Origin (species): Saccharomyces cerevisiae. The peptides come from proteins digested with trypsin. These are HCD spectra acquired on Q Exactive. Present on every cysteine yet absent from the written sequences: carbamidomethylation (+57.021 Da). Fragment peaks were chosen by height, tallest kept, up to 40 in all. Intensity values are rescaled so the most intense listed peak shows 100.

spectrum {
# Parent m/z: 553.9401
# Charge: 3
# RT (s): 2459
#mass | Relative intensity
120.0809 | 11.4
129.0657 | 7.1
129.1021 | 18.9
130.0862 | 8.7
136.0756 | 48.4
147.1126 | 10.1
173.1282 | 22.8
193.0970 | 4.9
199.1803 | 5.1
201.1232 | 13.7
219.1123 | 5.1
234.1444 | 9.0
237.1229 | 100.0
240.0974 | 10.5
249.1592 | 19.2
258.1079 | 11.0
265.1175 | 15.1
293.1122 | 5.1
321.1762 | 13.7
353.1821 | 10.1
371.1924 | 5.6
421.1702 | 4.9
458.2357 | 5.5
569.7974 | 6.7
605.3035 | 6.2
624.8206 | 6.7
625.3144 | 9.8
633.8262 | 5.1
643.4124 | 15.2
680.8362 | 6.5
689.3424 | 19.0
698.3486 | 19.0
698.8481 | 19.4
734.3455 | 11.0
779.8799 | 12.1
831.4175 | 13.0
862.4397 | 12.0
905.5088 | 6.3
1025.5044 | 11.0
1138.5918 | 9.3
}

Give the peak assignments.
120.0809 imm. F, 129.1021 y1-H2O+, 130.0862 y1-NH3+, 136.0756 imm. Y, 147.1126 y1+, 234.1444 y2+, 237.1229 a2+, 240.0974 int(EQ-H2O), 258.1079 int(EQ), 265.1175 b2+, 293.1122 int(YE), 321.1762 y3+, 353.1821 int(EQL-H2O), 371.1924 int(EQL), 421.1702 int(YEQ), 458.2357 y4+, 569.7974 y9++, 605.3035 y5+, 624.8206 y10-H2O++, 625.3144 y10-NH3++, 633.8262 y10++, 689.3424 y11-H2O++, 698.3486 y11++, 698.8481 y11++ 13C, 734.3455 y6+, 779.8799 y12++, 862.4397 y7+, 1025.5044 y8+, 1138.5918 y9+

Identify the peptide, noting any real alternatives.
{"TYEQLYKEFHSSK": "very high"}